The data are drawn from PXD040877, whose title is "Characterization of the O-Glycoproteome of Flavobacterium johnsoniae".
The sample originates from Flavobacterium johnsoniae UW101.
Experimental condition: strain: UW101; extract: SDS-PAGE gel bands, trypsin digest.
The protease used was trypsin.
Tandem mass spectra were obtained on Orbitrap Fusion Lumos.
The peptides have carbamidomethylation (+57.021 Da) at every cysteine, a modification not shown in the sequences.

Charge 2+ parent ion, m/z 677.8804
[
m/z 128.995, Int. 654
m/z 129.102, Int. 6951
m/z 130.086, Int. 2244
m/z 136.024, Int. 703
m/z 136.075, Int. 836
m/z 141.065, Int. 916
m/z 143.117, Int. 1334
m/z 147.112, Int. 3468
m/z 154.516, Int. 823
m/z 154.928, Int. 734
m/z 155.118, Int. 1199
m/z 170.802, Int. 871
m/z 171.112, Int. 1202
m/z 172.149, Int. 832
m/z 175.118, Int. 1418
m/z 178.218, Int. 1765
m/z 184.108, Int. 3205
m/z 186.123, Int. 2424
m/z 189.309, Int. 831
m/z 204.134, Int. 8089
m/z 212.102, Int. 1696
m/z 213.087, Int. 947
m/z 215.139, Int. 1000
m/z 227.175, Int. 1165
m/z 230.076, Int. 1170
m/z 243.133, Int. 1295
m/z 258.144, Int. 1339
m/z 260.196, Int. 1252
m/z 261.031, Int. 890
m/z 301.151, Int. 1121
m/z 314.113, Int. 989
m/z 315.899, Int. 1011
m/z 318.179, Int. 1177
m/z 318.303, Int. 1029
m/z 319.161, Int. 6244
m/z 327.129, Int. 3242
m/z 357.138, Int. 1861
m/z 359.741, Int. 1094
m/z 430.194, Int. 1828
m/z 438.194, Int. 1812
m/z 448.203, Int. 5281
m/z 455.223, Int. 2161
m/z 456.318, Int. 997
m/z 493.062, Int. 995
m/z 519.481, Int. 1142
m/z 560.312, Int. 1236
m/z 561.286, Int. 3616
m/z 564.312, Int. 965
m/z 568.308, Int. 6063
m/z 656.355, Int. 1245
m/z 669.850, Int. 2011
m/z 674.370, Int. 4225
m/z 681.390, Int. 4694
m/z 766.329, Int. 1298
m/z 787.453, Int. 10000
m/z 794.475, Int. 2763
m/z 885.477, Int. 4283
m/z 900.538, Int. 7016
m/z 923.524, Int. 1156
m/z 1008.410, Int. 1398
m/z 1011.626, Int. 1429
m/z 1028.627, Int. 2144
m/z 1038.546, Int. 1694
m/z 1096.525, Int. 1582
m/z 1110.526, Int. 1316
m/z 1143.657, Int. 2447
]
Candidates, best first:
1) (+26)-NADKIIILEDGK [fairly high]
Mods: an acetaldehyde adduct on the N-terminus
Precursor mass error: -3.0 ppm
Share of listed intensity explained: 67%
Bond coverage: 11 of 11
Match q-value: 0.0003
Protein match: ABC transporter related (Fjoh_2200, A5FHT7)
Protein positions: 550-561
Organism: Flavobacterium johnsoniae
Assignments: y1 (147.112); y2 (204.134); y3 (319.161); y4 (448.203); y5 (561.286); y6 (674.370); y7 (787.453); y8 (900.538); y9 (1028.627); y10 (1143.657); b1 (141.065); b2 (212.102); b3 (327.129); b4 (455.223); b5 (568.308); b6 (681.390); b7 (794.475); y1-H2O (129.102); y1-NH3 (130.086); y2-H2O (186.123); y3-H2O (301.151); y4-H2O (430.194); y6-H2O (656.355); b4-NH3 (438.194); a2 (184.108); internal-LE-CO (215.139); internal-II (227.175); internal-LE (243.133)